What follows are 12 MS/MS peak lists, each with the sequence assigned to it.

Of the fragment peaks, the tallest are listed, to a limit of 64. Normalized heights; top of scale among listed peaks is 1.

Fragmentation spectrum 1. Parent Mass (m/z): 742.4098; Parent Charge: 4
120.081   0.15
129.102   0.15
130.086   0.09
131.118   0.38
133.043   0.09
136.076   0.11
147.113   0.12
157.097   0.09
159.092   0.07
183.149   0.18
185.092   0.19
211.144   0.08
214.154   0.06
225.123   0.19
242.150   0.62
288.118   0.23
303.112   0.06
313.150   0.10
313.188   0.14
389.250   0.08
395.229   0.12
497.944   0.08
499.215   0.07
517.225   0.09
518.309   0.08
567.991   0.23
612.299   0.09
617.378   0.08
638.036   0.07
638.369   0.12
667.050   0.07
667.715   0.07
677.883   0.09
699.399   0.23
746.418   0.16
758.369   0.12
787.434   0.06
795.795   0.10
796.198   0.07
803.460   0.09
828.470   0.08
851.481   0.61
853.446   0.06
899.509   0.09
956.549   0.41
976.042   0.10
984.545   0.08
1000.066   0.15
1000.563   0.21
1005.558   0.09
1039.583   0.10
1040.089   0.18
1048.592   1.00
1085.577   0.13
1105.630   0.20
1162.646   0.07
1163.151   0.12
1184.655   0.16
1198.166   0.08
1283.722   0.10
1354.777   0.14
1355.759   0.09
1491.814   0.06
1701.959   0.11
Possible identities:
#1 LQAGTTADLPSPLPLHAVVWAPRADNKK [secure, 99%]
Error: -1.2 ppm
From protein: Protein purity of essence (LOC113494523, A0A7E5VK81)
Measured neutral mass: 2965.610 Da
Peak identities:
129.102	y1-H2O+
130.086	y1-NH3+
147.113	y1+
157.097	internal PS-CO
159.092	immonium W
183.149	internal LP-CO
185.092	internal PS
211.144	internal LP
214.154	a2+
225.123	b2-NH3+
242.150	b2+
288.118	internal TAD
313.188	b3+
389.250	y3+
395.229	internal LPSP
497.944	y13+++
518.309	internal PLHAV
567.991	y15+++
617.378	internal PLHAVV
638.036	y17+++
638.369	y17+++ 13C
667.050	y18+++
677.883	y12++
699.399	y19+++
746.418	y13++
758.369	b8+
828.470	y7+
851.481	y15++
853.446	b9-H2O+
899.509	y8+
956.549	y17++
1000.066	y18++
1000.563	y18++ 13C
1039.583	y19-H2O++
1040.089	y19-NH3++
1048.592	y19++
1085.577	y9+
1162.646	y21++
1163.151	y21++ 13C
1184.655	y10+
1198.166	y22++
1283.722	y11+
1491.814	y13+
1701.959	y15+

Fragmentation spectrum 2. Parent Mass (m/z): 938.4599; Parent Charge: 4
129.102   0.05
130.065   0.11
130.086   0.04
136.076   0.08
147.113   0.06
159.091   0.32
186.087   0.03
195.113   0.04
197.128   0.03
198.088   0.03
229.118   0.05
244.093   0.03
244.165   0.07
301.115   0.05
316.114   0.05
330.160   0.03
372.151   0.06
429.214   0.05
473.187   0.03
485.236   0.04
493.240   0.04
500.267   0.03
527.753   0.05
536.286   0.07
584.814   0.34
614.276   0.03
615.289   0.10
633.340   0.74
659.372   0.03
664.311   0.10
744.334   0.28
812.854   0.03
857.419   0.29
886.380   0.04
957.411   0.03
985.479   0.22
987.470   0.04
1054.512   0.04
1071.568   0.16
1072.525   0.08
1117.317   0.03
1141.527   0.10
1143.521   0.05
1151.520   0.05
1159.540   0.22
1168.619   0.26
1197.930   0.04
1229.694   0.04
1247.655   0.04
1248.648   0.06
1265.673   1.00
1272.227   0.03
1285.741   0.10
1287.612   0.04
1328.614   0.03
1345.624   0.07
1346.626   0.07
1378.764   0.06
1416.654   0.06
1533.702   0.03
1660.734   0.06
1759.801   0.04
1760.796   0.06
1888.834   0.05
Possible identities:
#1 (+42.01)-MRVADEIQSSWADEVEIDQGALPPPSEVVENGLK [secure, 99%]
Error: +0.3 ppm
From protein: Eukaryotic translation initiation factor 3 subunit G (LOC113494963, A0A7E5VLY5)
Measured neutral mass: 3749.810 Da
Peak identities:
129.102	y1-H2O+
130.086	y1-NH3+
147.113	y1+
159.091	immonium W
186.087	internal QG
195.113	internal PP
229.118	internal EV
244.093	internal DQ
301.115	internal DQG
316.114	internal ADE
330.160	b2+
372.151	internal DQGA
429.214	b7++
473.187	internal DEVE
493.240	b8++
500.267	b4+
527.753	b9-H2O++
536.286	y10++
584.814	y11++
615.289	b5+
633.340	y12++
659.372	y6+
664.311	b11-H2O++
744.334	b6+
857.419	b7+
985.479	b8+
1071.568	y10+
1141.527	b10-H2O+
1151.520	b20++
1159.540	b10+
1168.619	y11+
1247.655	y12-H2O+
1248.648	y12-NH3+
1265.673	y12+
1345.624	b11+
1346.626	b11+ 13C
1378.764	y13+
1416.654	b12+
1660.734	b14+
1759.801	b15+
1760.796	b15+ 13C
1888.834	b16+

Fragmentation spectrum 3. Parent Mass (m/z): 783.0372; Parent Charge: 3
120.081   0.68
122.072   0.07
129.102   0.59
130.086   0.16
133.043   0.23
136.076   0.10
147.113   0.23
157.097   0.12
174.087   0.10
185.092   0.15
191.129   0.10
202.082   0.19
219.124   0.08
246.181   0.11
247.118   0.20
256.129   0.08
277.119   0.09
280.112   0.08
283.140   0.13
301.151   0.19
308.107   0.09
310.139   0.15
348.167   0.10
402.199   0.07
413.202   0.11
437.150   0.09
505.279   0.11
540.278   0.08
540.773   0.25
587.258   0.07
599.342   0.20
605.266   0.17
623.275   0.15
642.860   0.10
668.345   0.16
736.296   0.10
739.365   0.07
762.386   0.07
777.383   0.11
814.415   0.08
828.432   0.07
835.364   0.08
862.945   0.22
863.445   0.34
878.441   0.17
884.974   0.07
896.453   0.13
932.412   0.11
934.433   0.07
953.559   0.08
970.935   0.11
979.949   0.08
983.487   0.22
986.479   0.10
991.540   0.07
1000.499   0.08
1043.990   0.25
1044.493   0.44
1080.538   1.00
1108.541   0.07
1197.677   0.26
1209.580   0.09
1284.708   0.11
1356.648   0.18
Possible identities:
#1 NSVTGVTTAC(+57.02)FEPSLDYC(+57.02)VVK [secure, 99%]
Error: +1.1 ppm
Measured neutral mass: 2346.090 Da
Peak identities:
120.081	immonium F
129.102	y1-H2O+
130.086	y1-NH3+
133.043	immonium C(cam)
136.076	immonium Y
147.113	y1+
157.097	internal GV
174.087	a2+
185.092	internal PS
202.082	b2+
246.181	y2+
277.119	internal FE
280.112	internal C(+57.02)F-CO
283.140	b3-H2O+
301.151	b3+
308.107	internal C(+57.02)F
402.199	b4+
413.202	internal PSLD
437.150	internal C(+57.02)FE
505.279	y4+
540.278	b6-H2O+
540.773	y9++
668.345	y5+
736.296	internal PSLDYC(+57.02)
878.441	y7-H2O+
896.453	y7+
983.487	y8+
1080.538	y9+
1209.580	y10+
1356.648	y11+

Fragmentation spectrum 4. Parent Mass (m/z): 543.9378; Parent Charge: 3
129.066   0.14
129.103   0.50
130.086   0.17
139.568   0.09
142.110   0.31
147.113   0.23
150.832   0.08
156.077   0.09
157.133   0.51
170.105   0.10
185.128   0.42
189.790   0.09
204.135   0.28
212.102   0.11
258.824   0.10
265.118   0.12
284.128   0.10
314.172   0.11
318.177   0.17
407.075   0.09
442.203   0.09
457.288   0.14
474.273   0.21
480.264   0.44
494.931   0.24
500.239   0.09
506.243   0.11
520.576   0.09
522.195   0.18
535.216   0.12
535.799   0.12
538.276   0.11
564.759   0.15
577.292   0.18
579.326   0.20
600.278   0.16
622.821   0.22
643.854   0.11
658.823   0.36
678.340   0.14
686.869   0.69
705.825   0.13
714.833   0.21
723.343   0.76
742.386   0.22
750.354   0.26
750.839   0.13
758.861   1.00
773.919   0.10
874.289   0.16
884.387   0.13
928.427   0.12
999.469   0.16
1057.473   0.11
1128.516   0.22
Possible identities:
#1 LAEYIRHNDEANGK [secure, 99%]
Error: +0.5 ppm
From protein: Protein purity of essence (LOC113494523, A0A7E5VK81)
Measured neutral mass: 1628.792 Da
Peak identities:
129.103	y1-H2O+
130.086	y1-NH3+
147.113	y1+
157.133	a2+
185.128	b2+
204.135	y2+
314.172	b3+
318.177	y3+
506.243	y13+++
577.292	y10++
658.823	y11++
714.833	y12-NH3++
723.343	y12++
750.354	y13-NH3++
758.861	y13++
884.387	y8+

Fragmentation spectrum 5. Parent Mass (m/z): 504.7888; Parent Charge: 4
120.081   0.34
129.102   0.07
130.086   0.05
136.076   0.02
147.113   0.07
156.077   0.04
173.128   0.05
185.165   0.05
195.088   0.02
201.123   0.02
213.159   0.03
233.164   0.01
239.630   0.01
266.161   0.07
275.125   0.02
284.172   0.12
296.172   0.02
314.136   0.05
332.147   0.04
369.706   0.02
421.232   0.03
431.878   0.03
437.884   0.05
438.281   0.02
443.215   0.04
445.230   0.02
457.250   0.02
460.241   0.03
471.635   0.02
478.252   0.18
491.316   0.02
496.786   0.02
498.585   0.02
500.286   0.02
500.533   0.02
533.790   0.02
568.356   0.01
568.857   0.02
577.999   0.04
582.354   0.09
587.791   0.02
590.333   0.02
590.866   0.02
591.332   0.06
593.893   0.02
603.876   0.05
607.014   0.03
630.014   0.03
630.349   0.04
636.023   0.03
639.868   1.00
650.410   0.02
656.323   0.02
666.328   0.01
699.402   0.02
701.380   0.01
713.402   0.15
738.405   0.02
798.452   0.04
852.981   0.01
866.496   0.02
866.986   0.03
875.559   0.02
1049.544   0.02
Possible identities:
#1 VIINRRVTGPGDFLGHHK [probable, 90%]
Error: +4.2 ppm
From protein: FACT complex subunit SSRP1 (LOC113501845, A0A7E5WEV0)
Measured neutral mass: 2015.126 Da
Peak identities:
120.081	immonium F
129.102	y1-H2O+
130.086	y1-NH3+
147.113	y1+
173.128	internal VT-CO
185.165	a2+
195.088	internal GH
201.123	internal VT
213.159	b2+
239.630	y4++
266.161	y2-H2O+
275.125	internal HH
284.172	y2+
296.172	y5++
332.147	internal GHH
369.706	y6++
421.232	y3+
445.230	internal LGHH
460.241	y4-H2O+
478.252	y4+
500.286	prec-H2O++++
500.533	prec-NH3++++
582.354	b11++
591.332	y5+
639.868	b12++
713.402	b13++
738.405	y6+
798.452	b15++
866.986	b16++

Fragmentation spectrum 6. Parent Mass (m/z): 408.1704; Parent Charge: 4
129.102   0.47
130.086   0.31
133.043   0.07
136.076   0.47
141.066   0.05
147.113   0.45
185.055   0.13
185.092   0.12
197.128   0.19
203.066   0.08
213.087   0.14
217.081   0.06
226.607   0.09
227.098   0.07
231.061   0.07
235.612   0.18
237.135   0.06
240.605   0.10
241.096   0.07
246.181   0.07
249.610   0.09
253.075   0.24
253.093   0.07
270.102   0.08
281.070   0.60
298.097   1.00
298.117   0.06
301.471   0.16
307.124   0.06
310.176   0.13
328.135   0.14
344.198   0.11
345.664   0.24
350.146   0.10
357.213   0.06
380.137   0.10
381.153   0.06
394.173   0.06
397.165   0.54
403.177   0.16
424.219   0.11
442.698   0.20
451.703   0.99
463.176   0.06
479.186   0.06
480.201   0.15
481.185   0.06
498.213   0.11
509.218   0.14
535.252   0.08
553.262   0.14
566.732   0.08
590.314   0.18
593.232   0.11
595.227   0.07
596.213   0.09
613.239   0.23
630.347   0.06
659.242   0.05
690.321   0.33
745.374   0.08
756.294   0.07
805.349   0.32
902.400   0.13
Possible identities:
#1 C(+57.02)HVTDDPDHENYK [secure, 99%]
Error: -0.0 ppm
From protein: NFX1-type zinc finger-containing protein 1-like (LOC113498514, A0A7E5W1E6)
Measured neutral mass: 1628.652 Da
Peak identities:
129.102	y1-H2O+
130.086	y1-NH3+
133.043	a1+
136.076	immonium Y
147.113	y1+
185.092	internal DP-CO
203.066	internal DD-CO
213.087	internal DP
217.081	internal TD
231.061	internal DD
237.135	internal HV
240.605	b4-H2O++
249.610	b4++
253.093	internal DH
270.102	a2+
298.097	b2+
298.117	b5-H2O++
301.471	y7+++
307.124	b5++
310.176	y2+
345.664	y5++
350.146	internal PDH
381.153	internal HEN
394.173	y6-H2O++
397.165	b3+
403.177	y6++
424.219	y3+
442.698	y7-H2O++
451.703	y7++
479.186	internal PDHE
480.201	b4-H2O+
498.213	b4+
509.218	y8++
535.252	y4-H2O+
553.262	y4+
566.732	y9++
593.232	internal PDHEN
595.227	b5-H2O+
613.239	b5+
690.321	y5+
756.294	internal PDHENY
805.349	y6+
902.400	y7+

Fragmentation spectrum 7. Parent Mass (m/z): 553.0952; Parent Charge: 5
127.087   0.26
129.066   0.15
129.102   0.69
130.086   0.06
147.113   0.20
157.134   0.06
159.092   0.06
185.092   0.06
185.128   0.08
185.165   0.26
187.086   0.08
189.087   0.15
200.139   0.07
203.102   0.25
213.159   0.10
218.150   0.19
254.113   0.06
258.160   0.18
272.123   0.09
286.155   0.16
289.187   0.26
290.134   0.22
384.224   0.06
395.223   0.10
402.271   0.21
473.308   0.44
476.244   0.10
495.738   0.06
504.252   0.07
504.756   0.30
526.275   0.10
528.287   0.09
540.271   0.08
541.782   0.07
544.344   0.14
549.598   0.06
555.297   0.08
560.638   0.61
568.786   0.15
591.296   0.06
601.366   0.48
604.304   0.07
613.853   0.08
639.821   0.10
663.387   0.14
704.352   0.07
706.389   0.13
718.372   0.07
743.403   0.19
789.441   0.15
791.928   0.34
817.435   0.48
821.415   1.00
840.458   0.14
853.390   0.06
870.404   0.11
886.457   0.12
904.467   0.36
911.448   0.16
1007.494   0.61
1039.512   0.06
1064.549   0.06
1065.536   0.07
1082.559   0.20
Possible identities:
#1 LVKPGASNNGGSPPC(+57.02)VVRGGAGGAGAALAAK [probable, 90%]
Error: -2.1 ppm
From protein: Ataxin-2-like protein (LOC113495904, A0A7E5VQT9)
Measured neutral mass: 2760.440 Da
Peak identities:
129.102	y1-H2O+
130.086	y1-NH3+
147.113	y1+
185.165	a2+
200.139	y2-H2O+
213.159	b2+
218.150	y2+
289.187	y3+
384.224	b8++
402.271	y4+
473.308	y5+
528.287	y18+++
541.782	b12++
544.344	y6+
560.638	y19+++
601.366	y7+
613.853	y15++
663.387	y16++
743.403	y17++
791.928	y18++
840.458	y19++
1064.549	b12-H2O+
1065.536	b12-NH3+
1082.559	b12+

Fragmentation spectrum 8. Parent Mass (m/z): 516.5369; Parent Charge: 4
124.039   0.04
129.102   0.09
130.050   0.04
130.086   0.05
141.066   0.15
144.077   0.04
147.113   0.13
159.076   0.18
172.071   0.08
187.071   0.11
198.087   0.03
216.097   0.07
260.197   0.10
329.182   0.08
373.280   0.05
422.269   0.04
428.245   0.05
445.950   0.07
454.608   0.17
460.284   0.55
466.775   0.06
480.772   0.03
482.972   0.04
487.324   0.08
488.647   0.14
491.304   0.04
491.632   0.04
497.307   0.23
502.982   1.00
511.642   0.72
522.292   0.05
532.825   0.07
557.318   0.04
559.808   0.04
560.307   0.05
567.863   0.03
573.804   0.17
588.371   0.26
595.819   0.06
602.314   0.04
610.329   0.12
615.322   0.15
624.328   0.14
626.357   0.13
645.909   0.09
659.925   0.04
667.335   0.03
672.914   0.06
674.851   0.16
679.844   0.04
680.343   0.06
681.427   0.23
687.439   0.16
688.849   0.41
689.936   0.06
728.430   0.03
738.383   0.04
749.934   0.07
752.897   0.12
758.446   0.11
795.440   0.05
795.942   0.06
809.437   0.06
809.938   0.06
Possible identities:
#1 GEIRVGSRYQTEVTNLLK [secure, 99%]
Error: +0.7 ppm
From protein: Metastasis-associated protein MTA3 (LOC113504993, A0A7E5WRR6)
Measured neutral mass: 2062.118 Da
Peak identities:
129.102	y1-H2O+
130.086	y1-NH3+
147.113	y1+
159.076	a2+
187.071	b2+
260.197	y2+
329.182	internal TNL
373.280	y3+
428.245	b8++
487.324	y4+
573.804	b10++
588.371	y5+
595.819	y10-H2O++
615.322	b11-H2O++
624.328	b11++
626.357	y16+++
679.844	b12-H2O++
680.343	b12-H2O++ 13C
687.439	y6+
688.849	b12++
738.383	b13++
795.440	y14-H2O++
795.942	y14-H2O++ 13C

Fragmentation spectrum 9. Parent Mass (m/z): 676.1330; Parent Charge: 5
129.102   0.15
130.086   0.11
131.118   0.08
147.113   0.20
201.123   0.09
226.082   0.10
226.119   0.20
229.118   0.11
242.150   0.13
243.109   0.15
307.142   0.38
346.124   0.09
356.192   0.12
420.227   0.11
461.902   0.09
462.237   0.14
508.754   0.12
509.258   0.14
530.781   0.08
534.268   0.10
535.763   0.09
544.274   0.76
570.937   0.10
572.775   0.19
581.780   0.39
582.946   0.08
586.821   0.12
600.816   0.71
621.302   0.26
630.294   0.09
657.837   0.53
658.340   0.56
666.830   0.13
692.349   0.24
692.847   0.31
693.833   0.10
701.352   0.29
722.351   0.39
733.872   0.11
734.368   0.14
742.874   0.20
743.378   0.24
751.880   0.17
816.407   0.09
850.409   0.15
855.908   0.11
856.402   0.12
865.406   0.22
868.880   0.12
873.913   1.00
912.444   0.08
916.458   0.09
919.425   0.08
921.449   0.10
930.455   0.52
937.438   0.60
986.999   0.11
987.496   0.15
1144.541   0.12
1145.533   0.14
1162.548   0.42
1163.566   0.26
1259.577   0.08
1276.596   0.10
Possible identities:
#1 KYGRHNPYAINSTEDLLQNPQSQTSNIC(+57.02)K [secure, 99%]
Error: +0.6 ppm
From protein: GATOR complex protein NPRL3 (LOC113496034, A0A7E5VRX3)
Measured neutral mass: 3375.629 Da
Peak identities:
129.102	y1-H2O+
130.086	y1-NH3+
147.113	y1+
201.123	internal DL-CO
226.119	internal PQ
229.118	internal DL
242.150	internal LQ
243.109	internal QN
307.142	y2+
346.124	internal TED
356.192	internal LQN
420.227	y3+
462.237	internal YAIN
508.754	b8++
509.258	b8++ 13C
534.268	y4+
535.763	b9-NH3++
544.274	b9++
572.775	y10-H2O++
581.780	y10++
582.946	b15+++
600.816	b10++
621.302	y5+
630.294	y11-NH3++
657.837	b11++
658.340	b17+++
692.349	b12-H2O++
692.847	b12-NH3++
693.833	y12-H2O++
701.352	b12++
722.351	y6+
742.874	b13-H2O++
743.378	b13-H2O++ 13C
751.880	b13++
816.407	b14++
850.409	y7+
865.406	b15-NH3++
873.913	b15++
919.425	y8-H2O+
921.449	b16-H2O++
930.455	b16++
937.438	y8+
986.999	b17++
987.496	b17++ 13C
1144.541	y10-H2O+
1162.548	y10+
1259.577	y11-NH3+
1276.596	y11+

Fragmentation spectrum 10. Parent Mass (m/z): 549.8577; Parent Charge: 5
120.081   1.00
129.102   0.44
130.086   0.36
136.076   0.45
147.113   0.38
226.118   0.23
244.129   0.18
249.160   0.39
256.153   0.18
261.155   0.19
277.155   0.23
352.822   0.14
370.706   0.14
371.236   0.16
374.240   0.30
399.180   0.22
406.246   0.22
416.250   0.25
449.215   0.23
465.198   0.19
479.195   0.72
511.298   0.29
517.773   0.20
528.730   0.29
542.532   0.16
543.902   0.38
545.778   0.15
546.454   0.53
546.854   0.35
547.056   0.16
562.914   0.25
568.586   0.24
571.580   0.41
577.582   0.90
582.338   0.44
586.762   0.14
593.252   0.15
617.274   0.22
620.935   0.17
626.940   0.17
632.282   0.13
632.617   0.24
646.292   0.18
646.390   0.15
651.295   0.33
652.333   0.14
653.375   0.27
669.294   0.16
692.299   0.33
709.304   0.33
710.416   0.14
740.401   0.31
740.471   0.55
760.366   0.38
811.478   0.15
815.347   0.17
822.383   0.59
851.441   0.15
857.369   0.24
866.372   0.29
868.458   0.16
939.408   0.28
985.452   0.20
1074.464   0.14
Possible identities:
#1 HSRGTEEC(+57.02)VEC(+57.02)RQTFQSAAHLNK [secure, 99%]
Error: +0.5 ppm
From protein: Zinc finger protein 417-like (LOC113507247, A0A7E5WYI4)
Measured neutral mass: 2744.252 Da
Peak identities:
120.081	immonium F
129.102	y1-H2O+
130.086	y1-NH3+
147.113	y1+
244.129	y2-NH3+
256.153	y4++
261.155	y2+
352.822	b9+++
370.706	y7++
374.240	y3+
399.180	b7++
479.195	b8++
511.298	y4+
528.730	b9++
543.902	b13+++
546.454	prec-NH3^5
577.582	b14+++
582.338	y5+
593.252	b10++
653.375	y6+
669.294	b16+++
740.401	y7+
815.347	b13++
851.441	y8-NH3+
868.458	y8+
939.408	b15++

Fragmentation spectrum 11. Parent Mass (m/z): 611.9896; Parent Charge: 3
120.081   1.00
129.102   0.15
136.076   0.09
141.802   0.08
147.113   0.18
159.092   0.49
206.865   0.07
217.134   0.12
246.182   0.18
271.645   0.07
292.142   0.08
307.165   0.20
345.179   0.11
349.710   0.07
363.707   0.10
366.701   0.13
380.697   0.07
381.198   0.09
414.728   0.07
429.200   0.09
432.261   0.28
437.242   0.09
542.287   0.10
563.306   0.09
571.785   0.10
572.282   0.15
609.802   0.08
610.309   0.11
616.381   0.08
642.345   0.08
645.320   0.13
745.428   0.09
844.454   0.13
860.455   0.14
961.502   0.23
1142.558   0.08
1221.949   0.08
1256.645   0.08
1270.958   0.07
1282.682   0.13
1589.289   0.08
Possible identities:
#1 FPGHIHAITDEAIWVK [probable, 90%]
Error: -5.7 ppm
From protein: Sin3 histone deacetylase corepressor complex component SDS3 isoform X1 (LOC113508796, A0A7E5X3A2)
Measured neutral mass: 1832.947 Da
Peak identities:
120.081	immonium F
129.102	y1-H2O+
147.113	y1+
159.092	immonium W
217.134	a2+
246.182	y2+
292.142	internal PGH
345.179	b6++
380.697	b7++
429.200	internal DEAI
432.261	y3+
437.242	b8++
542.287	internal PGHIH
609.802	b11++
610.309	b11++ 13C
616.381	y5+
645.320	b12++
745.428	y6+
860.455	y7+
961.502	y8+
1282.682	y11+

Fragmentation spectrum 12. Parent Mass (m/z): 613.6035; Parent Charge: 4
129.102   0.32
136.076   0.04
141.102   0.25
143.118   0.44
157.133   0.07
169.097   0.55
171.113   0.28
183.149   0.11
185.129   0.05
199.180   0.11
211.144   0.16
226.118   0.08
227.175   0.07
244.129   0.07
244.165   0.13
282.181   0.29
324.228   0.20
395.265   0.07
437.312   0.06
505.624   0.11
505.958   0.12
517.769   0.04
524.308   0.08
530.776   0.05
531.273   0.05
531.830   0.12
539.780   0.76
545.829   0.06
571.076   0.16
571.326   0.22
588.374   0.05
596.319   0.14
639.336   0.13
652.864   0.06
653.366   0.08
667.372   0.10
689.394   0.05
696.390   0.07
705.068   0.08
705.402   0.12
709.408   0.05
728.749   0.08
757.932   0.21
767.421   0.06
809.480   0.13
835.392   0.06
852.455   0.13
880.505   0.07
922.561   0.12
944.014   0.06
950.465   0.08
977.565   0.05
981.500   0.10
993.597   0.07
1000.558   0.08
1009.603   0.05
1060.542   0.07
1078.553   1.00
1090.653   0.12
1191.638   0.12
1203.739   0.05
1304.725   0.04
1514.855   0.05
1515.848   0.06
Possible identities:
#1 VAPAILEDKPLIIPEYTRSTPK [secure, 99%]
Error: +2.6 ppm
From protein: PHD finger protein 14 isoform X1 (LOC113500783, A0A7E5WAL0)
Measured neutral mass: 2450.385 Da
Peak identities:
129.102	y1-H2O+
136.076	immonium Y
141.102	internal AP-CO
143.118	a2+
157.133	internal AI-CO
169.097	internal AP
171.113	b2+
183.149	internal PL-CO
185.129	internal AI
199.180	internal IL-CO
211.144	internal PL
227.175	internal IL
244.129	internal DK
244.165	y2+
282.181	internal PAI
324.228	internal PLI
395.265	internal PAIL
437.312	internal PLII
505.624	y13+++
505.958	y13+++ 13C
524.308	internal PAILE
530.776	y9-H2O++
531.273	y9-H2O++ 13C
539.780	y9++
571.076	y20++++
571.326	y20++++ 13C
596.319	y10++
639.336	internal PAILED
652.864	y11++
653.366	y11++ 13C
667.372	y17+++
689.394	y6+
705.068	y18+++
705.402	y18+++ 13C
709.408	y12++
728.749	y19+++
757.932	y13++
852.455	y7+
944.014	y16++
981.500	y8+
1000.558	y17++
1060.542	y9-H2O+
1078.553	y9+
1191.638	y10+
1304.725	y11+
1514.855	y13+
1515.848	y13+ 13C

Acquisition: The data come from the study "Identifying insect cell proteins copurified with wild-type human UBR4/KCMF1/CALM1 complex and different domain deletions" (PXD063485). The sample derives from Trichoplusia ni. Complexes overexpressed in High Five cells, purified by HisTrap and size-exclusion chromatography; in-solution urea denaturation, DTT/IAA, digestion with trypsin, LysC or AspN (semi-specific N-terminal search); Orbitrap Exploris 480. Protease used: trypsin. MS2 spectra: HCD, acquired on Orbitrap Exploris 480.